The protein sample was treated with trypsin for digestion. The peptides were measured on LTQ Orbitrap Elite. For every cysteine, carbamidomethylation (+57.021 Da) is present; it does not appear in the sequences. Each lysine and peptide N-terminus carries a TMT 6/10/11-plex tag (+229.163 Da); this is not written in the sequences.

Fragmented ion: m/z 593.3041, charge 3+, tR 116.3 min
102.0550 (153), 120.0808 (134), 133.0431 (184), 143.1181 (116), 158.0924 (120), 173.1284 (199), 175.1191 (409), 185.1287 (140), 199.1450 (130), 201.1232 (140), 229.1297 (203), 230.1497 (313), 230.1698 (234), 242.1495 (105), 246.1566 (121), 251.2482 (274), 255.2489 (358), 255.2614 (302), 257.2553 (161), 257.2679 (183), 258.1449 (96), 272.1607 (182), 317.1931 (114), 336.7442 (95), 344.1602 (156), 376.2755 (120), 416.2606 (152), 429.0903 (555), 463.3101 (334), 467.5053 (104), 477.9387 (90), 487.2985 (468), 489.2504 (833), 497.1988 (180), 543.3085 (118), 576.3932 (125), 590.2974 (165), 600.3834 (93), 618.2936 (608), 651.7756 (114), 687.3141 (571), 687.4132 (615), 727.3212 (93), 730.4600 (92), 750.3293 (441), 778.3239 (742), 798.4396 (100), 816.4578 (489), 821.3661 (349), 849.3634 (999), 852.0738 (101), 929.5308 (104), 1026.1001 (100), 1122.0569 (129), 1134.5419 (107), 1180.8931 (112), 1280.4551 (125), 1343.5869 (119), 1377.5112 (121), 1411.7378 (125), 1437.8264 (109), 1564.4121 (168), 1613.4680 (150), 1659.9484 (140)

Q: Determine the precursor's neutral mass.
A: 1776.890 Da, where the mass equals 3 times (m/z − 1.00728).

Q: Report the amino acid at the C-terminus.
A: Arginine, R.

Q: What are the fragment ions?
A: 175.1191 [y1] | 246.1566 [y2] | 317.1931 [y3] | 416.2606 [y4] | 487.2985 [y5] | 600.3834 [y6] | 687.4132 [y7] | 816.4578 [y8] | 489.2504 [b3] | 618.2936 [b4] | 778.3239 [b5] | 849.3634 [b6] | 158.0924 [y1-NH3] | 229.1297 [y2-NH3] | 798.4396 [y8-H2O] | 590.2974 [a4] | 750.3293 [a5] | 821.3661 [a6] | 173.1284 [internal SI-CO] | 185.1287 [internal AI] | 201.1232 [internal SI] | 242.1495 [internal AVA] | 272.1607 [internal SIA] | 102.0550 [immonium E] | 133.0431 [immonium C(cam)] | 230.1698 [tag ion]

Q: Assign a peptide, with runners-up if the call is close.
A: GSDECAIESIAVAAR
Match confidence: very strong
Lower-ranked matches: nothing close

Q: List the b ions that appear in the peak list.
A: b3, b4, b5 and b6.